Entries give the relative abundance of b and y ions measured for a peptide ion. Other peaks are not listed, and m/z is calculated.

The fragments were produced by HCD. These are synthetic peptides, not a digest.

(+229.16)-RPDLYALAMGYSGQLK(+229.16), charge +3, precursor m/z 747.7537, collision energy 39
pic 299.68 intensité 51.0 (b3^2+)
pic 356.22 intensité 10.0 (b4^2+)
pic 376.28 intensité 100.0 (y1)
pic 386.27 intensité 14.0 (b1)
pic 437.75 intensité 31.0 (b5^2+)
pic 473.27 intensité 73.0 (b6^2+)
pic 489.36 intensité 55.0 (y2)
pic 529.81 intensité 75.0 (b7^2+)
pic 565.33 intensité 61.0 (b8^2+)
pic 598.35 intensité 20.0 (b3)
pic 630.85 intensité 10.0 (b9^2+)
pic 659.36 intensité 19.0 (b10^2+)
pic 674.44 intensité 40.0 (y4)
pic 711.44 intensité 5.0 (b4)
pic 761.47 intensité 42.0 (y5)
pic 822.46 intensité 2.0 (y13^2+)
pic 874.50 intensité 8.0 (b5)
pic 924.54 intensité 8.0 (y6)
pic 945.54 intensité 19.0 (b6)
pic 981.56 intensité 17.0 (y7)
pic 1058.62 intensité 10.0 (b7)
pic 1112.60 intensité 7.0 (y8)
pic 1129.66 intensité 11.0 (b8)
pic 1183.63 intensité 3.0 (y9)
pic 1260.70 intensité 2.0 (b9)
pic 1317.72 intensité 7.0 (b10)

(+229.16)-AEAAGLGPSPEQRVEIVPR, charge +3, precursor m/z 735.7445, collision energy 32
pic 175.12 intensité 16.7 (y1)
pic 272.17 intensité 33.3 (y2)
pic 301.21 intensité 16.7 (b1)
pic 430.25 intensité 33.3 (b2)
pic 484.32 intensité 33.3 (y4)
pic 498.80 intensité 100.0 (y8^2+)
pic 572.32 intensité 16.7 (b4)
pic 629.35 intensité 33.3 (b5)
pic 732.40 intensité 16.7 (y13^2+)
pic 742.43 intensité 33.3 (b6)
pic 799.45 intensité 33.3 (b7)
pic 817.45 intensité 16.7 (y15^2+)
pic 861.45 intensité 50.0 (b15^2+)
pic 888.49 intensité 33.3 (y17^2+)
pic 918.00 intensité 33.3 (b16^2+)
pic 953.01 intensité 16.7 (y18^2+)
pic 967.53 intensité 50.0 (b17^2+)

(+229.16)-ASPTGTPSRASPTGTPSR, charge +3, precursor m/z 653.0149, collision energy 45
pic 175.12 intensité 100.0 (y1)
pic 262.15 intensité 4.0 (y2)
pic 301.21 intensité 69.0 (b1)
pic 358.19 intensité 6.0 (y7^2+)
pic 359.20 intensité 35.0 (y3)
pic 388.24 intensité 97.0 (b2)
pic 460.25 intensité 6.0 (y4)
pic 517.27 intensité 17.0 (y5)
pic 542.80 intensité 12.0 (b9^2+)
pic 586.34 intensité 27.0 (b4)
pic 607.32 intensité 12.0 (y12^2+)
pic 618.32 intensité 19.0 (y6)
pic 621.84 intensité 11.0 (b11^2+)
pic 643.36 intensité 58.0 (b5)
pic 686.35 intensité 4.0 (y14^2+)
pic 715.37 intensité 54.0 (y7)
pic 720.89 intensité 4.0 (b13^2+)
pic 736.88 intensité 4.0 (y15^2+)
pic 744.41 intensité 50.0 (b6)
pic 749.40 intensité 13.0 (b14^2+)
pic 785.40 intensité 23.0 (y16^2+)
pic 799.92 intensité 3.0 (b15^2+)
pic 802.41 intensité 34.0 (y8)
pic 828.92 intensité 9.0 (y17^2+)
pic 873.44 intensité 41.0 (y9)
pic 928.49 intensité 4.0 (b8)

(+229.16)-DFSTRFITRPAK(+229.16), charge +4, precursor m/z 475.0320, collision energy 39
pic 272.69 intensité 24.2 (y3^2+)
pic 345.20 intensité 100.0 (b1)
pic 350.74 intensité 6.1 (y4^2+)
pic 376.28 intensité 81.8 (y1)
pic 401.26 intensité 36.4 (y5^2+)
pic 418.73 intensité 36.4 (b5^2+)
pic 440.28 intensité 3.0 (y9^3+)
pic 447.31 intensité 57.6 (y2)
pic 451.92 intensité 33.3 (b9^3+)
pic 457.80 intensité 42.4 (y6^2+)
pic 492.27 intensité 57.6 (b2)
pic 518.31 intensité 87.9 (y11^3+)
pic 531.34 intensité 93.9 (y7^2+)
pic 544.37 intensité 100.0 (y3)
pic 548.80 intensité 27.3 (b7^2+)
pic 579.30 intensité 33.3 (b3)
pic 599.33 intensité 24.2 (b8^2+)
pic 677.38 intensité 3.0 (b9^2+)
pic 680.35 intensité 9.1 (b4)

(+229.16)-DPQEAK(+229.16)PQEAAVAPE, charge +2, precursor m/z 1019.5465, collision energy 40
pic 148.06 intensité 2.0 (y1)
pic 245.11 intensité 60.0 (y2)
pic 316.15 intensité 7.0 (y3)
pic 345.20 intensité 100.0 (b1)
pic 442.25 intensité 2.0 (b2)
pic 570.31 intensité 6.0 (b3)
pic 612.85 intensité 2.0 (b7^2+)
pic 676.88 intensité 11.0 (b8^2+)
pic 699.35 intensité 14.0 (b4)
pic 741.40 intensité 43.0 (b9^2+)
pic 770.39 intensité 10.0 (b5)
pic 776.92 intensité 45.0 (b10^2+)
pic 812.44 intensité 32.0 (b11^2+)
pic 861.97 intensité 6.0 (b12^2+)
pic 1127.65 intensité 6.0 (b6)

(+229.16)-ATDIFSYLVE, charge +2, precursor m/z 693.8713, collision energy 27
pic 148.06 intensité 5.0 (y1)
pic 247.13 intensité 23.0 (y2)
pic 630.37 intensité 12.0 (b4)
pic 777.43 intensité 18.0 (b5)
pic 864.47 intensité 43.0 (b6)
pic 1027.53 intensité 100.0 (b7)
pic 1140.61 intensité 60.0 (b8)
pic 1239.68 intensité 4.0 (b9)

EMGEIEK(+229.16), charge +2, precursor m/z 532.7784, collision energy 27
pic 261.09 intensité 11.0 (b2)
pic 318.11 intensité 5.0 (b3)
pic 376.28 intensité 37.0 (y1)
pic 402.74 intensité 2.0 (y5^2+)
pic 447.15 intensité 13.0 (b4)
pic 468.26 intensité 100.0 (y6^2+)
pic 505.32 intensité 96.0 (y2)
pic 560.24 intensité 4.0 (b5)
pic 618.40 intensité 52.0 (y3)
pic 689.28 intensité 1.0 (b6)
pic 747.45 intensité 5.0 (y4)
pic 804.47 intensité 30.0 (y5)
pic 935.51 intensité 1.0 (y6)

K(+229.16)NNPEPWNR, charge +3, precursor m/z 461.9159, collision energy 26
pic 175.12 intensité 7.0 (y1)
pic 236.66 intensité 1.0 (b2^2+)
pic 286.65 intensité 16.0 (y4^2+)
pic 289.16 intensité 2.0 (y2)
pic 293.68 intensité 5.0 (b3^2+)
pic 342.21 intensité 5.0 (b4^2+)
pic 399.70 intensité 16.0 (y6^2+)
pic 406.73 intensité 1.0 (b5^2+)
pic 472.31 intensité 40.0 (b2)
pic 475.24 intensité 3.0 (y3)
pic 572.29 intensité 100.0 (y4)
pic 586.35 intensité 63.0 (b3)
pic 701.34 intensité 6.0 (y5)
pic 798.39 intensité 19.0 (y6)
pic 812.45 intensité 4.0 (b5)

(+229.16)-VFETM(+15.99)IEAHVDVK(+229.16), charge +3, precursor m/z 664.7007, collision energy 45
pic 329.24 intensité 64.0 (b1)
pic 376.28 intensité 77.0 (y1)
pic 413.75 intensité 9.0 (y5^2+)
pic 475.34 intensité 100.0 (y2)
pic 590.37 intensité 91.0 (y3)
pic 605.35 intensité 75.0 (b3)
pic 689.44 intensité 56.0 (y4)
pic 706.40 intensité 81.0 (b4)
pic 826.50 intensité 10.0 (y5)
pic 853.43 intensité 27.0 (b5)
pic 897.54 intensité 5.0 (y6)
pic 966.52 intensité 4.0 (b6)
pic 1026.58 intensité 2.0 (y7)
pic 1095.56 intensité 5.0 (b7)
pic 1166.60 intensité 2.0 (b8)

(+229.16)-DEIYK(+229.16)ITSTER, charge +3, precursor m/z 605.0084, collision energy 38
pic 175.12 intensité 100.0 (y1)
pic 345.20 intensité 36.4 (b1)
pic 474.24 intensité 45.5 (b2)
pic 554.33 intensité 63.6 (b5^2+)
pic 587.32 intensité 27.3 (b3)
pic 593.29 intensité 18.2 (y5)
pic 610.87 intensité 27.3 (b6^2+)
pic 613.85 intensité 9.1 (y8^2+)
pic 661.39 intensité 18.2 (b7^2+)
pic 670.39 intensité 18.2 (y9^2+)
pic 704.91 intensité 9.1 (b8^2+)
pic 706.37 intensité 9.1 (y6)
pic 734.91 intensité 18.2 (y10^2+)
pic 750.39 intensité 9.1 (b4)
pic 819.95 intensité 36.4 (b10^2+)

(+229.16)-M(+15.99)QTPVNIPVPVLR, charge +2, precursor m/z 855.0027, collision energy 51
pic 175.12 intensité 100.0 (y1)
pic 288.20 intensité 16.0 (y2)
pic 377.21 intensité 13.0 (b1)
pic 397.27 intensité 4.0 (y7^2+)
pic 484.32 intensité 44.0 (y4)
pic 505.26 intensité 10.0 (b2)
pic 552.35 intensité 1.0 (y10^2+)
pic 583.39 intensité 5.0 (y5)
pic 606.31 intensité 11.0 (b3)
pic 680.45 intensité 34.0 (y6)
pic 793.53 intensité 8.0 (y7)
pic 802.43 intensité 3.0 (b5)
pic 907.57 intensité 5.0 (y8)
pic 916.48 intensité 4.0 (b6)
pic 1006.64 intensité 2.0 (y9)
pic 1103.69 intensité 30.0 (y10)
pic 1204.74 intensité 2.0 (y11)
pic 1332.80 intensité 1.0 (y12)

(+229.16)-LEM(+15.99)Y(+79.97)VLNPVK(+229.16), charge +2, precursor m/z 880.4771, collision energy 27
pic 343.25 intensité 36.0 (b1)
pic 376.28 intensité 87.0 (y1)
pic 472.30 intensité 39.0 (b2)
pic 475.34 intensité 4.0 (y2)
pic 572.40 intensité 100.0 (y3)
pic 619.33 intensité 5.0 (b3)
pic 686.44 intensité 26.0 (y4)
pic 862.36 intensité 4.0 (b4)
pic 898.59 intensité 6.0 (y6)
pic 961.43 intensité 7.0 (b5)
pic 1074.51 intensité 11.0 (b6)
pic 1188.56 intensité 32.0 (b7)
pic 1288.66 intensité 4.0 (y8)
pic 1384.68 intensité 9.0 (b9)